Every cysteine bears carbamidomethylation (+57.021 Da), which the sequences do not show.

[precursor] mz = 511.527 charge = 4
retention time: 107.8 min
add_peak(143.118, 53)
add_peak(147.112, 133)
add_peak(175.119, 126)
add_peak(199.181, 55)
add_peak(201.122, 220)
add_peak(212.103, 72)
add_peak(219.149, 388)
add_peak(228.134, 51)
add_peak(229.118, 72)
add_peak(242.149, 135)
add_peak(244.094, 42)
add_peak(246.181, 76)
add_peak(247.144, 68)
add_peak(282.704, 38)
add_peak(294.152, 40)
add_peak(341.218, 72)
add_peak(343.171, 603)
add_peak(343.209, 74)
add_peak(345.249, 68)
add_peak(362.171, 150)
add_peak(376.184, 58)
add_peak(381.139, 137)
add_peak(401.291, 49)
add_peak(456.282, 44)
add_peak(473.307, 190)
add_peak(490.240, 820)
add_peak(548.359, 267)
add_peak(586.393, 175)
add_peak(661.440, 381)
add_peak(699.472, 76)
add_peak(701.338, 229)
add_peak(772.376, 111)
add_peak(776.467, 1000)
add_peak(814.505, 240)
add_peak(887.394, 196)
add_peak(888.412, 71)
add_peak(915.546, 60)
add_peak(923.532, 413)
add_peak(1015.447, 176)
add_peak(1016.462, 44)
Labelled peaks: 147.112 -> y1 +K, 246.181 -> y2 +V, 345.249 -> y3 +V, 473.307 -> y4 +Q, 586.393 -> y5 +L, 699.472 -> y6 +L, 814.505 -> y7 +D, 915.546 -> y8 +T, 343.171 -> b3 +RAD, 490.240 -> b4 +F, 294.152 -> b5 2+ +P, 701.338 -> b6 +N, 772.376 -> b7 +A, 887.394 -> b8 +D, 1015.447 -> b9 +Q, 456.282 -> y4-NH3, 201.122 -> DL-CO internal, 212.103 -> PN internal, 228.134 -> QV internal, 229.118 -> DL internal, 242.149 -> QL internal, 244.094 -> DQ internal, 341.218 -> LQV internal
Suggested sequence: RADFPNADQLTDLLQVVK, probability 0.99
Modified residues: none; Molecular formula: C90H147N25O29; Calculated monoisotopic mass: 2042.0797 Da; Cleavages seen: 15 of 17; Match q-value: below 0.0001; From protein: Malolactic enzyme (IGS65_008360, A0AAX1K1Q5); Position in protein: 347-364; Species: Streptococcus mutans; Residues whose order the peaks leave open: R1-D3
Further peaks fit a co-eluting peptide: VFDLFLLR (2+), giving 175.119 -> y1, 247.144 -> b2, 362.171 -> b3, 661.440 -> y5, 776.467 -> y6, 923.532 -> y7

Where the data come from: The sample is from Streptococcus mutans serotype C. The sample: material: cytoplasmic membrane; medium: Terleckyj defined medium; genotype: srtA deletion. Peptides were produced with trypsin as the protease. Which instrument? Q Exactive HF.